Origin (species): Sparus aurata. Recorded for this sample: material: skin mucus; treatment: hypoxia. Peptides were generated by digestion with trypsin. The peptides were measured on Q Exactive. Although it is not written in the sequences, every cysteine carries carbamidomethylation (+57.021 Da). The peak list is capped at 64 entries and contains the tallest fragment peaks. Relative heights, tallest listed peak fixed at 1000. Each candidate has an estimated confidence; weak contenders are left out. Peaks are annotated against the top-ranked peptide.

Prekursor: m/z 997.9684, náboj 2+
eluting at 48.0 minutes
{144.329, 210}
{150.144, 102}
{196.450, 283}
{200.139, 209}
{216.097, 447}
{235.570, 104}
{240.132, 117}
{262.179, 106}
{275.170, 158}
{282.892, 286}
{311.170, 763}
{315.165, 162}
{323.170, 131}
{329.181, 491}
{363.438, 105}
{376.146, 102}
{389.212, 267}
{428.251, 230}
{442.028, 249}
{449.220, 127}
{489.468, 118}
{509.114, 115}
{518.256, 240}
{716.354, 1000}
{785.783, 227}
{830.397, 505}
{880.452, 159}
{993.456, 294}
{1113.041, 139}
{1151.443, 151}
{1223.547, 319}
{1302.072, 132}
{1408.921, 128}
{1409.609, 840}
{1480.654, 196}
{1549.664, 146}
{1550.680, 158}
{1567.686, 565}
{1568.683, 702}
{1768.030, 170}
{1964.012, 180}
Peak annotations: 275.170: y3, 389.212: y4, 518.256: y5, 716.354: y7, 830.397: y8, 993.456: y9, 1223.547: y11, 1409.609: y13, 1480.654: y14, 1567.686: y15, 329.181: b3, 428.251: b4, 1549.664: y15-H2O, 311.170: b3-H2O, 216.097: internal-SQ, 315.165: internal-SQV, 1550.680: y15-H2O 13C, 1568.683: y15 13C
Possible sequences:
1. ISQVSAGETEYNPTENAGK, 99%
Monoisotopic mass: 1993.9229 Da | Explained intensity: 67% | Species: Sparus aurata | Measured neutral mass: 1993.922 Da | Residues whose order the peaks leave open: I1-Q3, G7-E8, T9-E10, P13-T14, A17-K19